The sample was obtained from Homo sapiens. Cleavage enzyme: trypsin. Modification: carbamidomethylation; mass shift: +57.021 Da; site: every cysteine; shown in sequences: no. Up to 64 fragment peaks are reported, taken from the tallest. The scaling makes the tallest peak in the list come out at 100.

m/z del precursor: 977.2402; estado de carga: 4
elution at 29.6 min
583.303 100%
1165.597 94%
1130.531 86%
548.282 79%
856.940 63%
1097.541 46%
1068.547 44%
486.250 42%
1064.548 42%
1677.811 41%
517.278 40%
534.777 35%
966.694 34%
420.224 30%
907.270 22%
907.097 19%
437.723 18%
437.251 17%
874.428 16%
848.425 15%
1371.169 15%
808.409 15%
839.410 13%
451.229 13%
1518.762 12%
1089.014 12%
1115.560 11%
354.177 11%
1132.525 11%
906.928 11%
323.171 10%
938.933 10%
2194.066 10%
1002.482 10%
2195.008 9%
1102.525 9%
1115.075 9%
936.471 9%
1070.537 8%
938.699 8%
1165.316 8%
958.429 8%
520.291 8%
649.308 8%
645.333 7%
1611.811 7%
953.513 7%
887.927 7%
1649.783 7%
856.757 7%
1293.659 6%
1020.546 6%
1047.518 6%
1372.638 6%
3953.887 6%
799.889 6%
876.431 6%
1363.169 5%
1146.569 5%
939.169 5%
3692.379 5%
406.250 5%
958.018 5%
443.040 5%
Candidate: GSYNRAPQQQPPPQQPPPPQPPPQQPPPPPSYSPAR [good]
Formula: C176H261N51O51 | Precursor mass error: -2.1 ppm | Matched intensity: 74% | Cleavages seen: 15 of 35 | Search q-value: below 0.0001 | Precursor neutral mass: 3904.932 Da | Order not shown by the fragments: G1-A6, P7-Q8, P11-Q15, P18-Q20, P23-Q24, P29-R36
Fragment annotation: y11++ = 583.30, y11 = 1165.60, b10 = 1130.53, internal PPPQQ = 548.28, y16++ = 856.94, b20++ = 1097.54, y10 = 1068.55, y9++ = 486.25, b15 = 1677.81, internal PPPPQ = 517.28, y10++ = 534.78, internal QPPP = 420.22, y8++ = 437.72, b8 = 874.43, y16-NH3++ = 848.43, b25++ = 1371.17, y15++ = 808.41, b15++ = 839.41, internal QQPP = 451.23, y14 = 1518.76, b20-NH3++ = 1089.01, internal PQQ = 354.18, internal QPP = 323.17, b20 = 2194.07, b9 = 1002.48, y21++ = 1115.08, b17++ = 936.47, b6 = 649.31, internal PPPQQP = 645.33, b16++ = 887.93, y12 = 1293.66, y15-NH3++ = 799.89